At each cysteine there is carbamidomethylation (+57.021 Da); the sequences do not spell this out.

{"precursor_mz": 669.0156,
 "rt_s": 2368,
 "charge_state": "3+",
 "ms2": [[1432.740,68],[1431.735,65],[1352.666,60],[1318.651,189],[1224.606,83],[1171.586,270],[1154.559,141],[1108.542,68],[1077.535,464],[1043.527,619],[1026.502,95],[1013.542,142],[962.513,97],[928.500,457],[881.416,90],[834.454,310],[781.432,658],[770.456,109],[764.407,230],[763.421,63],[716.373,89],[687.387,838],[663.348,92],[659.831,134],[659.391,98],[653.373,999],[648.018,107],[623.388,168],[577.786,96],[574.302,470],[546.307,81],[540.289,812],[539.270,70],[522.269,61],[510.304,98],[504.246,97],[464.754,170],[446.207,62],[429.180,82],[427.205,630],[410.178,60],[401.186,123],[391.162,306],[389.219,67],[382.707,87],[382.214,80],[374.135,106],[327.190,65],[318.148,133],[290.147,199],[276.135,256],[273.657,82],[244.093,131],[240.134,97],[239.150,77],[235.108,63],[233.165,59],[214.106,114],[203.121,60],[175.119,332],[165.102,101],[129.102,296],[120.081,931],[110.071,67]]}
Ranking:
1. KQM[+15.9949]GIIFQDFQLLHDR [firm, 99%]
Mods: oxidation on M3; Chemical formula: C90H141N25O25S; Intensity explained: 90%; Bonds covered: 11 of 15; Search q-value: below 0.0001
Fragment ions: y1 +R = 175.119, y2 +D = 290.147, y3 +H = 427.205, y3 2+ = 214.106, y4 +L = 540.289, y5 +L = 653.373, y5 2+ = 327.190, y6 +Q = 781.432, y7 +F = 928.500, y7 2+ = 464.754, y8 +D = 1043.527, y8 2+ = 522.269, y9 +Q = 1171.586, y10 +F = 1318.651, y10 2+ = 659.831, y11 +I = 1431.735, y11 2+ = 716.373, b5 = 574.302, b6 +I = 687.387, b7 +F = 834.454, b8 +Q = 962.513, b9 +D = 1077.535, b9 2+ = 539.270, b10 +F = 1224.606, b11 +Q = 1352.666, y3-NH3 = 410.178, y6-H2O = 763.421, y6-NH3 = 764.407, y6-H2O 2+ = 382.214, y6-NH3 2+ = 382.707, y8-NH3 = 1026.502, y9-NH3 = 1154.559, y9-NH3 2+ = 577.786, b2-H2O = 239.150, b2-NH3 = 240.134, b2-H2O 2+ = 120.081, b5-CH4SO = 510.304, b6-CH4SO = 623.388, b7-CH4SO = 770.456, b9-CH4SO = 1013.542, a5 = 546.307, a6 = 659.391, internal QD = 244.093, internal FQ = 276.135, internal M[+15.9949]GI = 318.148, internal IFQ = 389.219, internal FQD = 391.162, internal QM[+15.9949]GI = 446.207, internal IFQD = 504.246, immonium H = 110.071, y11 iso1 = 1432.740

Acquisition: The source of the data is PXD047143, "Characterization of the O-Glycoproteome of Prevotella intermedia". The biological source of the sample is Prevotella intermedia ATCC 25611 = DSM 20706. Digestion was done with trypsin. The instrument was Orbitrap Fusion Lumos.